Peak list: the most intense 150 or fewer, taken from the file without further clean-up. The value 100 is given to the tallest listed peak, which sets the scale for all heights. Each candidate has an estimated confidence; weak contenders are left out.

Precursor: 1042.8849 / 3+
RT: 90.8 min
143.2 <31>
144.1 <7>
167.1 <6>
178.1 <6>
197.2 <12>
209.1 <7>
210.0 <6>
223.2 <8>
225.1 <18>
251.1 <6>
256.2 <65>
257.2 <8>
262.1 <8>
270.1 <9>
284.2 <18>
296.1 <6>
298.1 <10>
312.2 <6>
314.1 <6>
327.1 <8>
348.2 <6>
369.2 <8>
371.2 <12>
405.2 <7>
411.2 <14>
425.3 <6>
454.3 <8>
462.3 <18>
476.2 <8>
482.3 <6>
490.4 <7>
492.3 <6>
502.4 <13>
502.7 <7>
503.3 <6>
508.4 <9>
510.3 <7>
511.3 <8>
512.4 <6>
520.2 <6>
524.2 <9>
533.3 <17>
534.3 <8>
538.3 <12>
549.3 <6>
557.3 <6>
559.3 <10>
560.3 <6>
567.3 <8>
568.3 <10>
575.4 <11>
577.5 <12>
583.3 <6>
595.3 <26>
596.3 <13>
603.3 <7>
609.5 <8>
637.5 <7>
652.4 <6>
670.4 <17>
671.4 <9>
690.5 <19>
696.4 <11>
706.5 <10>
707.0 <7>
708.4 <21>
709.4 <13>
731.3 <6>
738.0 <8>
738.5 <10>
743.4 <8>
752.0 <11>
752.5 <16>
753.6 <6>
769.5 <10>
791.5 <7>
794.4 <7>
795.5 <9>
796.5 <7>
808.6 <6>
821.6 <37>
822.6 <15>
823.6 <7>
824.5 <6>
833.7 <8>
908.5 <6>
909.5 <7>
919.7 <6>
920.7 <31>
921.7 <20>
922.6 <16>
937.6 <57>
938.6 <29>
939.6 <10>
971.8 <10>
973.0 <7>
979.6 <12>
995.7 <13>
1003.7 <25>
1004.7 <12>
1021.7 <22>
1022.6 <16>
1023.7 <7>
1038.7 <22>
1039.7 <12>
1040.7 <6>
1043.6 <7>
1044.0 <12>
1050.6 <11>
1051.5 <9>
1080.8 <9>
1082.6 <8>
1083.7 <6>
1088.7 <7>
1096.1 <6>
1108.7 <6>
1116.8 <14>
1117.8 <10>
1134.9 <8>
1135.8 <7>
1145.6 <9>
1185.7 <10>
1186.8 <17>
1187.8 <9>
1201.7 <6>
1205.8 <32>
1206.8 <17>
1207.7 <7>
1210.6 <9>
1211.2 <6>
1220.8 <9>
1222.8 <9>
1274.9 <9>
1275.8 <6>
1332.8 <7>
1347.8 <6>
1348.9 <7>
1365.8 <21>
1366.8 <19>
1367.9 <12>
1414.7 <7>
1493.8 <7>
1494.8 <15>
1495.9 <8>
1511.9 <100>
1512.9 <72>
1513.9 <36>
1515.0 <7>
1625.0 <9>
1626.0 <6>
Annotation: 462.3 [y4], 533.3 [y5], 670.4 [y6], 769.5 [y7], 937.6 [y9], 1038.7 [y10], 1185.7 [y11], 1414.7 [y13], 1511.9 [y14], 1625.0 [y15], 284.2 [b2], 371.2 [b3], 508.4 [b4], 595.3 [b5], 708.4 [b6], 821.6 [b7], 411.2 [b7 2+], 920.7 [b8], 1021.7 [b9], 1205.8 [b11], 1365.8 [b12], 752.0 [b13 2+], 808.6 [b14 2+], 971.8 [b17 2+], 652.4 [y6-H2O], 1493.8 [y14-H2O], 490.4 [b4-H2O], 690.5 [b6-H2O], 1003.7 [b9-H2O], 1116.8 [b10-H2O], 1347.8 [b12-H2O], 143.2 [a1], 256.2 [a2], 534.3 [y5 isotope], 596.3 [b5 isotope], 671.4 [y6 isotope], 822.6 [b7 isotope], 921.7 [b8 isotope], 938.6 [y9 isotope], 1004.7 [b9-H2O isotope], 1022.6 [b9 isotope], 1039.7 [y10 isotope], 1117.8 [b10-H2O isotope], 1206.8 [b11 isotope], 1366.8 [b12 isotope], 1512.9 [y14 isotope], 1626.0 [y15 isotope]
Leading candidate: (+57.02)-LLSHSLLVTLAC(+57.02)HLPNDFTPAVHASLDK
Match confidence: likely

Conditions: Digest: trypsin. The fragments were produced by HCD. The fragment scans are low resolution (about ±0.5 m/z).